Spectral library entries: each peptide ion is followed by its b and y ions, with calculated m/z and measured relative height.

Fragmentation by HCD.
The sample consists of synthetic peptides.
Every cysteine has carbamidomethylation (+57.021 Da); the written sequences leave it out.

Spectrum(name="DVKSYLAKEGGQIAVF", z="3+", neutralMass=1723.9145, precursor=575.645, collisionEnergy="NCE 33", masses=np.array([166.086, 215.103, 265.155, 336.192, 343.198, 353.692, 389.211, 430.230, 453.258, 517.779, 546.290, 574.801, 593.293, 638.830, 695.372, 706.377, 730.891, 777.414, 780.425, 905.509, 1019.552, 1034.552, 1276.653]), heights=np.array([100.00, 4.46, 19.62, 0.46, 3.29, 0.62, 0.79, 4.88, 0.62, 0.94, 1.00, 3.60, 5.72, 30.59, 9.70, 9.15, 6.84, 10.12, 1.24, 1.50, 0.84, 1.42, 1.13]), assignment=["y1", "b2", "y2", "y3", "b3", "b6 2+", "b7 2+", "b4", "b8 2+", "b9 2+", "b10 2+", "b11 2+", "b5", "b12 2+", "b13 2+", "b6", "b14 2+", "b7", "b15 2+", "b8", "y10", "b9", "b12"])

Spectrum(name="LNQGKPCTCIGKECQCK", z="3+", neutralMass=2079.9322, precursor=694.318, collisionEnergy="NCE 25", masses=np.array([147.113, 228.134, 307.143, 356.193, 413.214, 455.199, 511.742, 530.239, 541.309, 595.233, 642.281, 679.339, 724.275, 743.861, 770.822, 834.870, 852.370, 863.381, 909.392, 927.410, 967.921, 984.431, 1022.476, 1059.471, 1172.555, 1540.637]), heights=np.array([3.07, 24.45, 3.38, 13.29, 3.53, 10.89, 2.95, 2.81, 7.20, 4.29, 4.23, 4.02, 8.60, 2.59, 100.00, 8.12, 2.96, 52.98, 12.87, 28.25, 3.33, 10.64, 4.84, 3.38, 2.77, 2.25]), assignment=["y1", "b2", "y2", "b3", "b4", "y7 2+", "y8 2+", "b9 2+", "b5", "y4", "y10 2+", "b12 2+", "y5", "b13 2+", "y12 2+", "y13 2+", "y6", "y14 2+", "y7", "y15 2+", "b16 2+", "y16 2+", "y8", "b9", "b10", "y12"])

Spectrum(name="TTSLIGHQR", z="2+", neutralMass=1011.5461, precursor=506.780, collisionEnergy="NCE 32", masses=np.array([175.119, 203.103, 290.135, 303.178, 305.675, 362.217, 403.219, 405.733, 440.236, 456.257, 497.258, 610.342, 723.426, 810.458, 911.506]), heights=np.array([9.69, 18.92, 7.48, 8.39, 7.30, 7.54, 7.32, 18.41, 13.11, 10.10, 100.00, 77.29, 26.49, 78.52, 4.80]), assignment=["y1", "b2", "b3", "y2", "y5 2+", "y6 2+", "b4", "y7 2+", "y3", "y8 2+", "y4", "y5", "y6", "y7", "y8"])

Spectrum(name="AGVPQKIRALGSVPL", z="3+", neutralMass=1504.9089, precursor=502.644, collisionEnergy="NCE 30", masses=np.array([129.066, 132.102, 228.134, 229.155, 325.187, 328.223, 425.767, 461.285, 517.827, 546.338, 581.341, 589.854, 639.388, 639.898, 694.425, 921.563, 925.583, 1034.647, 1178.700]), heights=np.array([0.51, 0.61, 5.28, 100.00, 0.84, 0.45, 0.48, 1.25, 3.60, 1.51, 6.86, 21.91, 19.03, 12.49, 0.46, 0.20, 0.30, 0.38, 2.96]), assignment=["b2", "y1", "b3", "y2", "b4", "y3", "b8 2+", "b9 2+", "b10 2+", "b11 2+", "b6", "b12 2+", "b13 2+", "y12 2+", "b7", "b9", "y9", "b10", "b12"])

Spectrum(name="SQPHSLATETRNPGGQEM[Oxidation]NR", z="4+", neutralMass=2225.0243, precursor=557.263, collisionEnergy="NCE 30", masses=np.array([175.119, 216.098, 269.124, 283.124, 289.162, 325.666, 347.153, 361.185, 375.664, 436.197, 441.553, 450.210, 452.701, 502.564, 511.918, 537.242, 565.240, 587.773, 638.297, 638.634, 650.326, 661.826, 670.985, 693.298, 702.818, 721.363, 738.863, 750.320, 753.342, 767.374, 788.860, 807.341, 822.410, 831.403, 845.402, 888.918, 904.394, 957.448]), heights=np.array([3.12, 75.34, 1.76, 1.98, 10.00, 1.69, 3.07, 3.84, 1.93, 20.57, 1.51, 4.35, 15.58, 1.59, 1.10, 6.41, 41.72, 7.42, 63.67, 28.59, 12.03, 35.06, 100.00, 7.83, 41.70, 28.08, 8.95, 18.90, 49.05, 18.25, 33.47, 6.05, 5.04, 7.76, 14.43, 58.11, 6.65, 3.17]), assignment=["y1", "b2", "b5 2+", "y4 2+", "y2", "b6 2+", "y5 2+", "b7 2+", "y6 2+", "y3", "b12 3+", "b4", "y8 2+", "y13 3+", "b15 3+", "b5", "y4", "y10 2+", "y11 2+", "y17 3+", "b6", "b12 2+", "y18 3+", "y5", "y12 2+", "b7", "b14 2+", "y6", "y13 2+", "b15 2+", "y14 2+", "y7", "b8", "b16 2+", "y15 2+", "y16 2+", "y8", "y17 2+"])

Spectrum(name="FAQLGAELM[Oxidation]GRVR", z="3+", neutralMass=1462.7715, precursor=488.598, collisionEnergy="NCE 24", masses=np.array([175.119, 219.113, 347.171, 374.218, 438.740, 460.255, 474.258, 502.769, 517.277, 559.311, 623.340, 658.859]), heights=np.array([2.33, 23.24, 24.90, 5.25, 6.76, 6.24, 8.33, 100.00, 1.32, 80.57, 92.43, 43.36]), assignment=["y1", "b2", "b3", "y6 2+", "y7 2+", "b4", "y8 2+", "y9 2+", "b5", "y10 2+", "y11 2+", "y12 2+"])

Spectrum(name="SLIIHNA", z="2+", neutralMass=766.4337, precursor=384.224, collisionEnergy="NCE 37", masses=np.array([201.123, 204.098, 314.207, 341.157, 454.241, 567.325]), heights=np.array([23.56, 19.70, 1.41, 100.00, 17.22, 5.76]), assignment=["b2", "y2", "b3", "y3", "y4", "y5"])

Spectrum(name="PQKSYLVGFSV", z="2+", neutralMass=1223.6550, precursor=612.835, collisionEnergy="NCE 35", masses=np.array([118.086, 205.118, 226.119, 352.187, 354.214, 359.200, 409.208, 441.246, 508.277, 510.779, 554.295, 604.309, 717.393, 816.461, 873.483, 999.551, 1020.551, 1107.583]), heights=np.array([19.60, 100.00, 39.36, 4.98, 20.57, 1.54, 2.44, 8.17, 2.36, 0.94, 1.16, 7.97, 18.82, 15.08, 14.93, 2.58, 4.73, 1.48]), assignment=["y1", "y2", "b2", "y3", "b3", "b6 2+", "y4", "b4", "y5", "b9 2+", "b10 2+", "b5", "b6", "b7", "b8", "y9", "b9", "b10"])

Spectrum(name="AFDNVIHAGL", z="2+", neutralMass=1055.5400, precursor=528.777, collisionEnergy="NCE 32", masses=np.array([132.102, 189.123, 219.113, 260.160, 334.140, 397.219, 493.259, 510.303, 547.251, 609.372, 723.415, 797.394, 838.442, 925.453, 985.510]), heights=np.array([7.78, 5.51, 38.35, 3.66, 13.73, 100.00, 1.76, 44.34, 7.88, 14.17, 25.93, 4.15, 65.58, 1.16, 4.09]), assignment=["y1", "y2", "b2", "y3", "b3", "y4", "y9 2+", "y5", "b5", "y6", "y7", "b7", "y8", "b9", "y9"])

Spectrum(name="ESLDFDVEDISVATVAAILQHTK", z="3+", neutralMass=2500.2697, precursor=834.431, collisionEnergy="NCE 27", masses=np.array([147.113, 217.082, 248.160, 330.166, 385.219, 445.193, 513.278, 592.261, 626.362, 626.375, 669.891, 707.288, 726.433, 739.446, 783.946, 810.483, 848.467, 881.520, 898.002, 955.515, 980.589, 1029.049, 1081.636, 1086.563, 1152.674, 1251.742, 1338.774]), heights=np.array([8.70, 44.90, 13.75, 12.14, 24.27, 45.26, 27.86, 16.66, 40.16, 40.16, 20.81, 11.60, 32.81, 32.40, 42.38, 46.36, 94.87, 96.44, 66.21, 100.00, 28.81, 47.27, 43.80, 33.13, 60.30, 13.04, 31.74]), assignment=["y1", "b2", "y2", "b3", "y3", "b4", "y4", "b5", "y5", "y12 2+", "y13 2+", "b6", "y14 2+", "y6", "y15 2+", "y7", "y16 2+", "y8", "y17 2+", "y18 2+", "y9", "y19 2+", "y10", "y20 2+", "y11", "y12", "y13"])